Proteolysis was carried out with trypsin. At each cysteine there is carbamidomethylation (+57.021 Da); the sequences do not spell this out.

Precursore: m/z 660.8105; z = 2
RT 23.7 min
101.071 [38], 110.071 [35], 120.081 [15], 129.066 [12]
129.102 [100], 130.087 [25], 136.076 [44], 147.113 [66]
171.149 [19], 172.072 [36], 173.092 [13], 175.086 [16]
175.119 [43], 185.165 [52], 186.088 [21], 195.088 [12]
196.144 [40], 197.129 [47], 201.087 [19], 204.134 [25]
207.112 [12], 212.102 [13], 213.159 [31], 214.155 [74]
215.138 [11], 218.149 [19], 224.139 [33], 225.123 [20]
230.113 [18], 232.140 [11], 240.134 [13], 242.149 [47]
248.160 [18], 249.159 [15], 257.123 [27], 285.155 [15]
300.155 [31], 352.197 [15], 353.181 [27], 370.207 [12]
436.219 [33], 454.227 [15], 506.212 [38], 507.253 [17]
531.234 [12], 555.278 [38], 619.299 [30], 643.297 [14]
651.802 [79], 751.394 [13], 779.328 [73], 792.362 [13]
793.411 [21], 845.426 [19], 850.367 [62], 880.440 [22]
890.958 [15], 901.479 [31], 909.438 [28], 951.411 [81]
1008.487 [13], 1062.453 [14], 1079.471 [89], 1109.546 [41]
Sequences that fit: {"QIQTACINCGR": "very high, 99%"}
Mods: only the fixed ones
Formula: C51H89N19O18S2
Theoretical neutral mass: 1319.6074 Da
Precursor mass error: -0.8 ppm
Explained intensity: 44%
Backbone bonds with an ion: 8 of 10
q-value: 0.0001
Observed mass: 1319.606 Da
Order not fixed by the main ion series: Q1-I2, N8-C9
Ions assigned: 101.071 = a1, 173.092 = TA internal, 175.119 = y1, 212.102 = QT-18 internal, 214.155 = a2, 224.139 = b2-18, 225.123 = b2-17, 230.113 = QT internal, 232.140 = y2, 242.149 = b2, 352.197 = b3-18, 353.181 = b3-17, 370.207 = b3, 454.227 = b4-17, 506.212 = y4, 531.234 = y9-18^2, 619.299 = y5, 651.802 = precursor-18^2, 779.328 = y6, 850.367 = y7, 951.411 = y8, 1062.453 = y9-17, 1079.471 = y9